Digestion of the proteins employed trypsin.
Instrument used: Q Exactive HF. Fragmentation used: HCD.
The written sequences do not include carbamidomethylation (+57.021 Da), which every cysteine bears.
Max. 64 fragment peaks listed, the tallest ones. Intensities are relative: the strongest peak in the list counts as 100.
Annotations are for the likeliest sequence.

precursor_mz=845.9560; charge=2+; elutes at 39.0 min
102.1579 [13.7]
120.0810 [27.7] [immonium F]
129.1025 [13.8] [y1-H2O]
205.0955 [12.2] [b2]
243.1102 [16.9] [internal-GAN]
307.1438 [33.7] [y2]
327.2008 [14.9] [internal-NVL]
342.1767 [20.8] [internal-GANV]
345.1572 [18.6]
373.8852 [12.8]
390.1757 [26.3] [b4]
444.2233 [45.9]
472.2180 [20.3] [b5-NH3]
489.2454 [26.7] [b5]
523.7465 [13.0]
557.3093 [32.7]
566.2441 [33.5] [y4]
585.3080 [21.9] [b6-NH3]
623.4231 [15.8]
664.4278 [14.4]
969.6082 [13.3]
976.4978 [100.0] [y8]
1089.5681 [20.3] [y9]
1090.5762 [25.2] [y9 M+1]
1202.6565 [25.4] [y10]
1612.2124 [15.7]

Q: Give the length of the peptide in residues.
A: Peptide length = 15 residues.

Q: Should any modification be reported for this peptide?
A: No modification to report.

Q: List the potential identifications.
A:
- FGANVLLPLSLCVCK (high)

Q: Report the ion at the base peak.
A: For m/z 976.4978, the assignment is y8: the last 8 residues (PLSLCVCK), charge 1+.

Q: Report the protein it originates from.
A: phosphopyruvate hydratase (H312_01500, A0A059F2B4), residues 104 to 118.

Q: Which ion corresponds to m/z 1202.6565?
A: The ion at m/z 1202.6565 is y10, corresponding to the last 10 residues (LLPLSLCVCK), charge 1+.

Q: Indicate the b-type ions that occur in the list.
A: b2, b4 and b5.